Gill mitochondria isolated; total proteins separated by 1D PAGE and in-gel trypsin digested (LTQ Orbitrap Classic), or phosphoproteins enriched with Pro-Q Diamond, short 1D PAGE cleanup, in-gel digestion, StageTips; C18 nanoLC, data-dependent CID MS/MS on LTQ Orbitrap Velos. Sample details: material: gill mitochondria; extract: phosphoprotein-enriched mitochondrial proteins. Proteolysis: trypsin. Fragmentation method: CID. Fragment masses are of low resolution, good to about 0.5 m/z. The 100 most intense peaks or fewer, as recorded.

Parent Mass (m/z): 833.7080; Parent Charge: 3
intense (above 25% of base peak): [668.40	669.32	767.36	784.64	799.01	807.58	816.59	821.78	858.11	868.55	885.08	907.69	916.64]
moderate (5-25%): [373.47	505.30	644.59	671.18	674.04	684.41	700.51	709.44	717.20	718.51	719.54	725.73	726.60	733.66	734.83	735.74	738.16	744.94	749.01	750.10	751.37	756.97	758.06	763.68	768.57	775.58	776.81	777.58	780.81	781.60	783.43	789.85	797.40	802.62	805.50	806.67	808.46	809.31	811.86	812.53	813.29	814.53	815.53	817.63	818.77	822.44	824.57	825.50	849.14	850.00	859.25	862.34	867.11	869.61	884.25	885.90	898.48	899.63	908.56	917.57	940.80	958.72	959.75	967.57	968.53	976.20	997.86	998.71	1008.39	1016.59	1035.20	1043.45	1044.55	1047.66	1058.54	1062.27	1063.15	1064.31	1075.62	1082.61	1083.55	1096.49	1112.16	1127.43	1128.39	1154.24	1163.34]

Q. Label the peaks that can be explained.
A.
505.30  y(4)
668.40  y(5) +Y
767.36  y(6) +V
868.55  y(7) +T
967.57  y(8) +V
1082.61  y(9) +D
756.97  y(13)(2+)
815.53  b(8)
709.44  b(14)(2+)
816.59  b(16)(2+) +DV
867.11  b(17)(2+) +T
1062.27  b(20)(2+) +VYQ
1163.34  b(22)(2+) +MA
797.40  b(8)-18
898.48  b(9)-18
807.58  b(16)-18(2+)
858.11  b(17)-18(2+)
907.69  b(18)-18(2+)
916.64  b(18)(2+) or b(9)
669.32  y(5) M+1
869.61  y(7) M+1
899.63  b(9)-18 M+1
968.53  y(8) M+1

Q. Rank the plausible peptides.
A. AVSDTHM[+15.9949]GTADDSLDVTVYQMAR, 0.98